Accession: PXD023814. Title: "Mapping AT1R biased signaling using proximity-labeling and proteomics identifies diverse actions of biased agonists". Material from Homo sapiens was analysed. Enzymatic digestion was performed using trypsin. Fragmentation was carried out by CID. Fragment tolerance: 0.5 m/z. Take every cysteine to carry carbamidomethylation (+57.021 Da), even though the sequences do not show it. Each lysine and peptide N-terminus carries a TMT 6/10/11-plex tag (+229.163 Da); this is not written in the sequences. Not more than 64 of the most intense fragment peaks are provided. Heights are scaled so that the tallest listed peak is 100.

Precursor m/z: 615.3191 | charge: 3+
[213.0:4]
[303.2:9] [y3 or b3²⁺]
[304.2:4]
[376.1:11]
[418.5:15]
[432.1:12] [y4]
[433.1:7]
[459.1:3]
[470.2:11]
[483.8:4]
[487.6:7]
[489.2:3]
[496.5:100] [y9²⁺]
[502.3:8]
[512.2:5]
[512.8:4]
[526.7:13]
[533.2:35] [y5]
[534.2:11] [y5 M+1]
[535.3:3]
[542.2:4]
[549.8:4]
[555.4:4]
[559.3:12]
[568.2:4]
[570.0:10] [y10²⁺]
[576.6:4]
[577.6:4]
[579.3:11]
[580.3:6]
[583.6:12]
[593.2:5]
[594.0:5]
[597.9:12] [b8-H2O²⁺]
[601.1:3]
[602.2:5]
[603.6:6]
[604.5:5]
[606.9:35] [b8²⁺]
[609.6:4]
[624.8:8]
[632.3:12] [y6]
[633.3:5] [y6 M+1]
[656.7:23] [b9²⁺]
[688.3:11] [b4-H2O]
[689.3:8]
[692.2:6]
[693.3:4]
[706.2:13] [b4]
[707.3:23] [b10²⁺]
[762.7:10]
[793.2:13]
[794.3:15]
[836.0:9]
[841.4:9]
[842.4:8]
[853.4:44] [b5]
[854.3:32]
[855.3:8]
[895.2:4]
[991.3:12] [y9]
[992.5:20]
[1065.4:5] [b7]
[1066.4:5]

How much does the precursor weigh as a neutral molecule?
Applying (m/z − 1.00728) × 3 yields 1842.935 Da.

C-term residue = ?
Arginine, written R.

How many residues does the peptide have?
Residues: 14.

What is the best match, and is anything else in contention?
VEFTFPDFVTEGAR, 99%

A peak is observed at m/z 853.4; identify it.
m/z: 853.4 | Ion: b5 | Description: the first 5 residues (VEFTF), charge 1+

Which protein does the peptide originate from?
Aurora kinase A (AURKA, O14965), residues 344 to 357.